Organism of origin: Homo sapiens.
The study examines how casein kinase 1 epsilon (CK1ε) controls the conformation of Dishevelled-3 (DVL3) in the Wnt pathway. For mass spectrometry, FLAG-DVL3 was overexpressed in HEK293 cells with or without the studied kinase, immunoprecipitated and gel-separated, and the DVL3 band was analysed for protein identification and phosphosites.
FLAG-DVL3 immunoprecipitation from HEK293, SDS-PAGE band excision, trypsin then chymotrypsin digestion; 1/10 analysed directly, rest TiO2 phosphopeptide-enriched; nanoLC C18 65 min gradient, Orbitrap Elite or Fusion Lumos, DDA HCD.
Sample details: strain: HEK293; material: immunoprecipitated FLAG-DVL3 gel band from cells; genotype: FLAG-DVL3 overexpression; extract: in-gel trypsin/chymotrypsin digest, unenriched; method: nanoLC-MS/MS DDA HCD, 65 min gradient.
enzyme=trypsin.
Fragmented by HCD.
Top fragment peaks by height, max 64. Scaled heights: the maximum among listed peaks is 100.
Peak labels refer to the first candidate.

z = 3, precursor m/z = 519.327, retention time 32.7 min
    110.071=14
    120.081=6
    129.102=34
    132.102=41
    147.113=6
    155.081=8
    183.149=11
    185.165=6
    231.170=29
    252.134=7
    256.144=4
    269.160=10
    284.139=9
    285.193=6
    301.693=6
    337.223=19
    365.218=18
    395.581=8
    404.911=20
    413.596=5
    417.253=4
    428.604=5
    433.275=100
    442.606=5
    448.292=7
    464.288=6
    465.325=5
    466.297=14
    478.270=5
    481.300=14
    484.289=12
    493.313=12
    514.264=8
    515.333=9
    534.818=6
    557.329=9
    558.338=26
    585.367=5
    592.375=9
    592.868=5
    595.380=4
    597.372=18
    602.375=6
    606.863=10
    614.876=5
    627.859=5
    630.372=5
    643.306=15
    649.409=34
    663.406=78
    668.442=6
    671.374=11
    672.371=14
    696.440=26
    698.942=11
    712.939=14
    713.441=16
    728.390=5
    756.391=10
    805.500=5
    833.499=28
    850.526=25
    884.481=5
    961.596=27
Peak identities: 132.102 -> y1 +L, 231.170 -> y2 +V, 595.380 -> y6, 484.289 -> b4, 597.372 -> b5 +I, 696.440 -> b6 +V, 833.499 -> b7 +H, 417.253 -> b7++, 961.596 -> b8 +K, 481.300 -> b8++, 558.338 -> b10++ +PG, 606.863 -> b11++ +P, 663.406 -> b12++ +I, 712.939 -> b13++ +V, 185.165 -> a2, 668.442 -> a6, 805.500 -> a7, 252.134 -> PGP internal, 365.218 -> PGPI internal, 464.288 -> PGPIV internal, 110.071 -> immonium H, 713.441 -> b13++ 13C
Candidates:
- VLRDIVHKPGPIVL, probability 99%
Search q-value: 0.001
Organism: Homo sapiens
Observed mass: 1554.959 Da
Termini: one end was not made by the enzyme